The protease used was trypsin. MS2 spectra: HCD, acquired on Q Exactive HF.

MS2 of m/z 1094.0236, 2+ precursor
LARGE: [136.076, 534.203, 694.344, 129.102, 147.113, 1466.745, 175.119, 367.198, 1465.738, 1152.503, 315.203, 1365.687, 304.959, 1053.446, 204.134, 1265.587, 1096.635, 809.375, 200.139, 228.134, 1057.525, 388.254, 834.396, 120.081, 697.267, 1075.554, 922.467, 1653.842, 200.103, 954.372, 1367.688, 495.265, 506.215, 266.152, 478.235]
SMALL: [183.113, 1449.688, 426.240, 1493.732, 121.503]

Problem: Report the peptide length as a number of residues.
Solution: The peptide has 21 residues.

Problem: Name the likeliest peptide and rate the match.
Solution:
#1 DGSHHYEGAVVILDAGAQYGK (confidence 99%)

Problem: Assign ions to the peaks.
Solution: y1-18 at 129.102, imm(Y) at 136.076, y1 at 147.113, internal-AQ at 200.103, y2 at 204.134, internal-GAV at 228.134, y3 at 367.198, y4-17 at 478.235, b5 at 534.203, y7 at 694.344, b6 at 697.267, y8 at 809.375, y9 at 922.467, b9 at 954.372, b10 at 1053.446, b11 at 1152.503, b12 at 1265.587, y16 at 1653.842

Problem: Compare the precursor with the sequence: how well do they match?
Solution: Calc. m/z 1094.0269, error -3.0 ppm.